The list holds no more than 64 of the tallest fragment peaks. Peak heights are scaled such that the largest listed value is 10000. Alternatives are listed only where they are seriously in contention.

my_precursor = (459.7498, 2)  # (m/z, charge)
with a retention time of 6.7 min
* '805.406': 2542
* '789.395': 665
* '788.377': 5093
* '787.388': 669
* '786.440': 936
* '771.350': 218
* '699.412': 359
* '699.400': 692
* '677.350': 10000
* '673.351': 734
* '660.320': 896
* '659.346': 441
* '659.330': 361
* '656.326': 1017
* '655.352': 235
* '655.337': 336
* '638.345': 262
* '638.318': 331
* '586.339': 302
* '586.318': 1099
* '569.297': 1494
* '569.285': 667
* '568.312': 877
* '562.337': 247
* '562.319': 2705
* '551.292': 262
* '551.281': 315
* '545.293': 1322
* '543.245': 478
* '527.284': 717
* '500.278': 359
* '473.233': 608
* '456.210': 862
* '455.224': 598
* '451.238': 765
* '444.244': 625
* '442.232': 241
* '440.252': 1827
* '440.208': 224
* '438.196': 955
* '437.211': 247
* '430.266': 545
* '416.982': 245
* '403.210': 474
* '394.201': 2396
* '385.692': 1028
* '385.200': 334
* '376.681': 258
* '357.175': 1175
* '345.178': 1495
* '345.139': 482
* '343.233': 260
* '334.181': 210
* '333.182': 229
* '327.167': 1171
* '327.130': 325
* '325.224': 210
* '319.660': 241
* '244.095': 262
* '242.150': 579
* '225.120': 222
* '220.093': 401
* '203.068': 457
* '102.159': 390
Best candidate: LQDTKISN
How sure: 0.99
PTMs: none; Molecular formula: C38H67N11O15; Bond coverage: 6 of 7; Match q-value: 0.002; Protein match: Lamina-associated polypeptide 2, isoforms beta/delta/epsilon/gamma (Tmpo, Q61029); Neutral mass: 917.485 Da
Interpreted peaks:
| m/z | ion |
|---|---|
| 677.350 | y6+ |
| 788.377 | y7-NH3+ |
| 562.319 | y5+ |
| 805.406 | y7+ |
| 394.201 | y7-H2O++ |
| 345.178 | DTK internal |
| 569.297 | b5-NH3+ |
| 545.293 | y5-NH3+ |
| 357.175 | b3+ |
| 327.167 | DTK-H2O internal |
| 586.318 | b5+ |
| 786.440 | b7+ |
| 660.320 | y6-NH3+ |
| 568.312 | b5-H2O+ |
| 451.238 | precursor-NH3++ |
| 699.400 | b6+ |
| 787.388 | y7-H2O+ |
| 444.244 | y4-NH3+ |
| 473.233 | QDTK internal |
| 242.150 | b2+ |
| 430.266 | TKIS internal |
| 345.139 | QDT internal |
| 403.210 | y7++ |
| 203.068 | y2-NH3+ |
| 220.093 | y2+ |
| 659.330 | y6-H2O+ |
| 327.130 | QDT-H2O internal |
| 343.233 | TKI internal |
| 333.182 | y3+ |
| 440.208 | b4-H2O+ |
| 225.120 | b2-NH3+ |
| 325.224 | TKI-H2O internal |

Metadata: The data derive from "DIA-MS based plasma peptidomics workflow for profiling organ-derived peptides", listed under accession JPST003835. Organism: Mus musculus. Experimental condition: material: cerebellum; extract: endogenous peptide extract. No digest: the peptides were measured without adding a protease. Data were collected on timsTOF HT.